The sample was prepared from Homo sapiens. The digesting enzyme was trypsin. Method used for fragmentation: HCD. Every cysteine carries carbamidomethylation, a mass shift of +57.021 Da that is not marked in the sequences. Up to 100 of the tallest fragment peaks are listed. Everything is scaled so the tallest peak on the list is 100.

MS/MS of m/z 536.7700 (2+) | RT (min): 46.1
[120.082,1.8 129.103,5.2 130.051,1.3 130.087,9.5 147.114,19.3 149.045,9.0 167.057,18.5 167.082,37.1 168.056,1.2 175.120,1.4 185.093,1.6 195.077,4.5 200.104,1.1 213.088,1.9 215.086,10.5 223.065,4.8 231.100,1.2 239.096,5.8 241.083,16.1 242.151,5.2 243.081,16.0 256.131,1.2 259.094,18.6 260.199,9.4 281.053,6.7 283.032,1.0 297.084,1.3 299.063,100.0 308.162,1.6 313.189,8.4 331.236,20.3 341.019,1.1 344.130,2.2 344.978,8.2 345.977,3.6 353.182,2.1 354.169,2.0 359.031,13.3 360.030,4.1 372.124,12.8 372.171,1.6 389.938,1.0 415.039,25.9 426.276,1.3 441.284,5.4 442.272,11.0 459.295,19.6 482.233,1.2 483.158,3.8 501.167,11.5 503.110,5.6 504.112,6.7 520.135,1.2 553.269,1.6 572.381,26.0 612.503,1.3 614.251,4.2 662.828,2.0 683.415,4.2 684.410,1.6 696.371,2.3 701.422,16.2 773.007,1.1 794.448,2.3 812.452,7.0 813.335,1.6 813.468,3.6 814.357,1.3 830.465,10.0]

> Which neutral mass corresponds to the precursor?
1071.525 Da, i.e. (m/z − 1.00728) × 2.

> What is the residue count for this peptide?
It contains 9 residues.

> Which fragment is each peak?
129.103 = y1-H2O; 130.087 = y1-NH3; 147.114 = y1; 215.086 = a2; 243.081 = b2; 260.199 = y2; 313.189 = internal LQA; 331.236 = y3; 344.130 = a3; 372.124 = b3; 426.276 = internal LQAL; 441.284 = y4-H2O; 442.272 = y4-NH3; 459.295 = y4; 483.158 = b4-H2O; 501.167 = b4; 572.381 = y5; 614.251 = b5; 683.415 = y6-H2O; 701.422 = y6; 812.452 = y7-H2O; 830.465 = y7

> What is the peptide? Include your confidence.
(-17.03)-QMEELQALK (fairly high, 90%)

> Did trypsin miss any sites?
No site was missed.

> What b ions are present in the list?
b2, b3, b4 and b5.

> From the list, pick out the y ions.
y1, y2, y3, y4, y5, y6 and y7.